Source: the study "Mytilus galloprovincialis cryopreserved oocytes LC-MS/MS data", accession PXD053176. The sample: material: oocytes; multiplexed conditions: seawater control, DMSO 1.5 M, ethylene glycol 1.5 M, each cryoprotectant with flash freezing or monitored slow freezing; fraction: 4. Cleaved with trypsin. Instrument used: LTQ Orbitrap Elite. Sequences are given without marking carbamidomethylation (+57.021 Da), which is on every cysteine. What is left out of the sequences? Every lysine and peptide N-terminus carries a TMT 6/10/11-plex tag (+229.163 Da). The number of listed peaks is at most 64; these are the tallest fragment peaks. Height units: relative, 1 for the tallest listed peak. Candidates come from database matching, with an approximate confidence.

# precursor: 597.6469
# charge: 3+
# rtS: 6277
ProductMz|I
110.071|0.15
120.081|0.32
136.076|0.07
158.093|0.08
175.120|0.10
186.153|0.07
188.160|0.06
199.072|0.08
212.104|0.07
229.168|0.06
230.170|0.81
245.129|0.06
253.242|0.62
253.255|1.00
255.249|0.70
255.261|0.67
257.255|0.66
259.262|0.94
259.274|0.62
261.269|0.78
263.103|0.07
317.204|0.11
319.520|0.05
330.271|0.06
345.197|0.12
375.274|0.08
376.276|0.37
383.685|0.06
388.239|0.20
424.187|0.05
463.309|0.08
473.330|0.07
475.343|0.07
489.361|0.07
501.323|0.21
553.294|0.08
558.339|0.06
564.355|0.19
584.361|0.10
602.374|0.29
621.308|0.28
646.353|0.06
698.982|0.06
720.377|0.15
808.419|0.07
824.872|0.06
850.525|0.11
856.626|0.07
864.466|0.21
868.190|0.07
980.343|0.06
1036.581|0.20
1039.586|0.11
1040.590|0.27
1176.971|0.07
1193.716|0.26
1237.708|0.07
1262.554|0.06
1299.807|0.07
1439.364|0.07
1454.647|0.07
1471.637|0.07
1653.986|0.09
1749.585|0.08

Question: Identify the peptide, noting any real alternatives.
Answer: SALTFDM(+15.99)DTTSK (very high, 99%)

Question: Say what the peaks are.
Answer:
120.081,F immonium
230.170,whole tag
317.204,b_1
376.276,y_1
388.239,b_2
463.309,y_2
473.330,a_3
501.323,b_3
564.355,y_3
584.361,b_4-H2O
602.374,b_4
864.466,b_6